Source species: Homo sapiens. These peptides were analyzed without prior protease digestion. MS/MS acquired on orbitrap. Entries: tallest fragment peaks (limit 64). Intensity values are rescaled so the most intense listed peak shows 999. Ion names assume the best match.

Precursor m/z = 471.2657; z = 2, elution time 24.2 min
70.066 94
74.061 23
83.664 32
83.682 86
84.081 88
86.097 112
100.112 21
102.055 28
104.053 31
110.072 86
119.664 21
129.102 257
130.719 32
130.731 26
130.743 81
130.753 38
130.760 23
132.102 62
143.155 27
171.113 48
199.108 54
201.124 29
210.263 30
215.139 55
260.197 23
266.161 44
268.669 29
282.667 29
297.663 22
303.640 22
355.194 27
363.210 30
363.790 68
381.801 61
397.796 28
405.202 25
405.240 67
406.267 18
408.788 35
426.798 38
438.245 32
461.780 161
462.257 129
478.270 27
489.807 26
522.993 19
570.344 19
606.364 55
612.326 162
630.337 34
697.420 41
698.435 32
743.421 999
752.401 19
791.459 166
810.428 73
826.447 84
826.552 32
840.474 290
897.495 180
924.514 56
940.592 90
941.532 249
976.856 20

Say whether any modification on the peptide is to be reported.
Negative.

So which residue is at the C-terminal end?
Leucine or isoleucine (L/I).

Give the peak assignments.
| m/z | ion |
|---|---|
| 743.421 | y6 |
| 840.474 | y7 |
| 462.257 | precursor-H2O++ |
| 86.097 | immonium L/I |
| 70.066 | immonium P |
| 84.081 | immonium K-NH3 |
| 110.072 | immonium H |
| 810.428 | b7 |
| 132.102 | y1 |
| 606.364 | y5 |
| 199.108 | b2 |
| 171.113 | a2 |
| 266.161 | internal HK |
| 104.053 | immonium M |
| 363.210 | y6-H2O++ |
| 478.270 | y4 |
| 74.061 | a1 |

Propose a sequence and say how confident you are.
TPHKKSML [0.99]

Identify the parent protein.
Josephin-1 (JOSD1, Q15040), residues 70 to 77.